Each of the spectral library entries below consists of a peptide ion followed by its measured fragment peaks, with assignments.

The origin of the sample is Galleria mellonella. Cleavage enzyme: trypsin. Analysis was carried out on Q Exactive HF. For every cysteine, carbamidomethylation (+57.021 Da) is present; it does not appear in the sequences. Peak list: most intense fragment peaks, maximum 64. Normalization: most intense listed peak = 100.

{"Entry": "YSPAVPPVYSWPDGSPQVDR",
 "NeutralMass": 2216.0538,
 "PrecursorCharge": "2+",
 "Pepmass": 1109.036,
 "ions": [[204.088,6.4],[240.171,6.8],[251.103,5.9,"b2"],[256.130,12.2,"SPA internal"],[268.166,27.4,"PAV internal"],[274.720,4.0],[283.143,3.5],[294.181,7.0,"VPP internal"],[330.146,8.7,"b3-H2O"],[355.197,6.6,"SPAV internal"],[391.199,6.9,"a4"],[419.193,26.8,"b4"],[490.267,12.3,"a5"],[503.268,4.7],[518.260,10.3,"b5"],[544.279,7.9,"PPVYS internal"],[614.227,9.1],[614.320,8.2,"y5"],[681.254,5.1],[712.344,8.7],[758.380,45.8,"y7"],[764.409,6.6],[850.410,76.5,"y15²⁺"],[850.910,92.2,"y15²⁺ M+1"],[961.903,5.9],[970.459,35.4,"y9"],[980.294,5.7],[1156.533,7.3,"y10"],[1157.576,7.2],[1243.568,7.0,"y11"],[1244.583,7.2],[1406.643,10.3,"y12"],[1525.697,13.8],[1602.767,15.2,"y14"],[1682.755,6.4],[1699.816,100.0,"y15"]]}
Confidence: 99%

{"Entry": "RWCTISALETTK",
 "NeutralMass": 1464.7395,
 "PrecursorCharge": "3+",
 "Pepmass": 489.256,
 "ions": [[201.124,4.5,"IS internal"],[208.597,10.2],[230.150,6.1,"y2-H2O"],[234.130,5.9],[238.116,6.0],[243.134,13.5,"LE internal"],[248.127,21.9],[248.161,18.4,"y2"],[252.113,9.9,"b3²⁺"],[256.641,10.5],[257.133,11.3],[272.160,11.3,"ISA internal"],[274.188,6.7],[279.634,9.9],[288.639,7.0],[290.672,13.1],[298.168,9.3],[314.173,4.2,"ALE internal"],[315.193,4.2,"a2"],[326.168,8.1],[336.176,5.9],[343.190,19.3,"b2"],[344.189,7.0],[349.209,36.7,"y3"],[401.204,6.2,"SALE internal"],[412.210,21.8],[435.544,4.8],[435.879,5.2],[442.233,5.4],[460.246,11.2,"y4-H2O"],[475.224,6.2,"a3"],[478.253,28.0,"y4"],[495.248,5.0],[502.252,6.3],[503.217,30.9,"b3"],[516.750,6.1],[532.243,5.0],[555.279,6.7],[559.249,6.0],[560.239,17.2],[573.306,4.8],[576.272,48.2,"a4"],[585.286,6.9],[586.256,40.2,"b4-H2O"],[591.336,42.0,"y5"],[592.823,4.6],[593.336,4.9],[604.267,92.2,"b4"],[606.266,11.8],[645.338,4.4],[662.373,22.2,"y6"],[668.356,5.0],[685.865,4.0],[689.356,19.5,"a5"],[717.351,12.4,"b5"],[731.391,10.0,"y7-H2O"],[749.405,100.0,"y7"],[786.373,7.3,"b6-H2O"],[787.377,7.7],[804.383,4.2,"b6"],[824.403,3.9],[847.427,7.1,"a7"],[875.418,5.5,"b7"],[965.483,4.1]]}
Confidence: 99%

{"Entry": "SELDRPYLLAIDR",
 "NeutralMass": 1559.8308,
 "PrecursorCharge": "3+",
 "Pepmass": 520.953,
 "ions": [[215.140,6.8],[217.082,34.2,"b2"],[249.160,12.1],[255.109,10.6],[265.118,9.9],[273.119,24.5,"y2-NH3"],[290.147,15.5,"y2"],[293.114,10.2],[299.063,10.1],[385.219,12.0,"y3-H2O"],[391.235,10.7],[393.192,7.0],[399.199,49.1],[403.232,21.4,"y3"],[410.208,7.1],[417.216,7.5],[422.203,7.9,"b7-H2O²⁺"],[455.226,20.6],[474.268,69.2,"y4"],[489.985,7.0],[494.239,37.6],[494.489,30.2],[500.244,8.9],[507.736,9.6],[514.742,9.7],[528.740,16.1],[555.266,6.6],[558.831,34.7,"y9²⁺"],[560.597,9.8],[564.276,38.0],[566.599,7.4],[571.325,12.2],[587.354,41.7,"y5"],[601.293,12.1,"b5"],[615.286,7.0],[616.346,25.1,"y10²⁺"],[620.954,20.5],[635.316,9.6],[645.345,7.0],[647.312,9.9],[655.309,8.2],[656.318,30.6],[661.309,12.0],[670.315,16.5],[672.887,93.6,"y11²⁺"],[673.389,100.0,"y11²⁺ M+1"],[700.438,11.5,"y6"],[722.348,10.6],[728.842,7.7],[729.334,8.5],[737.418,8.3],[737.836,21.6],[741.430,7.4],[758.424,10.4],[785.373,6.5],[819.399,19.2],[833.417,15.1,"a7"],[856.456,16.2],[861.412,23.4,"b7"],[942.552,7.7,"y8-H2O"],[946.499,21.0,"a8"],[960.554,32.7,"y8"],[974.497,25.5,"b8"],[1170.655,10.3]]}
Confidence: 99%